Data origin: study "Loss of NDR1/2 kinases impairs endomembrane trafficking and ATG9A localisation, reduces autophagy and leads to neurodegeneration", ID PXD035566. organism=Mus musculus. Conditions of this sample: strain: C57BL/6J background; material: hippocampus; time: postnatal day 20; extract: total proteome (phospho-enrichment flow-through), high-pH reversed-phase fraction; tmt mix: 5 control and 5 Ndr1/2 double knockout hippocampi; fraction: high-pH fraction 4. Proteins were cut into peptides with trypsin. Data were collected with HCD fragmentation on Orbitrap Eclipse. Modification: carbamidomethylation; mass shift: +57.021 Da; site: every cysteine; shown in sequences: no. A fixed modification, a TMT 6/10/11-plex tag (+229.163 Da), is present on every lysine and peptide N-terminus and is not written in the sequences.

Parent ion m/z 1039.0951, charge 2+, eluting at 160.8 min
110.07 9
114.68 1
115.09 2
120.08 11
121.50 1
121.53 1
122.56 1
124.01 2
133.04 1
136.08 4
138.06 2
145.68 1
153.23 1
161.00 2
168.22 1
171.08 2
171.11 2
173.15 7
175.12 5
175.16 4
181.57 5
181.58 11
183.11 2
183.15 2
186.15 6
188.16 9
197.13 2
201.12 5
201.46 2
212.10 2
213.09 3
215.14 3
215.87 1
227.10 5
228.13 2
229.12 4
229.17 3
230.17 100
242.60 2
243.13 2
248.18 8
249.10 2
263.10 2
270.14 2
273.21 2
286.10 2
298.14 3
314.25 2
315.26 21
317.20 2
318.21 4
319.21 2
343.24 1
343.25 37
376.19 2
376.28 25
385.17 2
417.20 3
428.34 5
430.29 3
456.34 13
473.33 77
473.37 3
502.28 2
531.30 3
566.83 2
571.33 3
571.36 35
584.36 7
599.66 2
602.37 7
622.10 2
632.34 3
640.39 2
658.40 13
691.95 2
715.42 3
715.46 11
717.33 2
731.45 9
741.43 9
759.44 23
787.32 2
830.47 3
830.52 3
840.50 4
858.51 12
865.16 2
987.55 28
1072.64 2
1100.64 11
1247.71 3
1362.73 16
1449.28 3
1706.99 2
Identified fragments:
imm F: 120.08
int TV-H2O: 183.11
int TV: 201.12
int EL-CO: 215.14
int EP: 227.10
int LD: 229.12
whole tag: 230.17
int EL: 243.13
int FD: 263.10
a1: 315.26
b1: 343.25
int LFD: 376.19
y1: 376.28
int LDST: 417.20
a2: 428.34
b2: 456.34
y2: 473.33
b3: 571.36
y3-H2O: 584.36
y3: 602.37
b4-H2O: 640.39
b4: 658.40
y4: 715.46
a5: 731.45
b5-H2O: 741.43
b5: 759.44
a6: 830.52
b6-H2O: 840.50
b6: 858.51
b7: 987.55
a8: 1072.64
b8: 1100.64
b9: 1247.71
b10: 1362.73
Candidate: LLDSTVELFDIEPK
Confidence: confident, 99%
Modifications: only the fixed ones | Molecular formula: C90[13C]8H159N17[15N]2O29 | Calculated monoisotopic mass: 2076.1760 Da | Precursor mass error: -0.2 ppm | Matched intensity: 74% | Bonds covered: 13 of 13 | Source protein: FERM, ARHGEF and pleckstrin domain-containing protein 2 (Farp2, Q91VS8) | Residues: 50-63 | Organism: Mus musculus | Observed mass: 2076.176 Da | Residues whose order the peaks leave open: none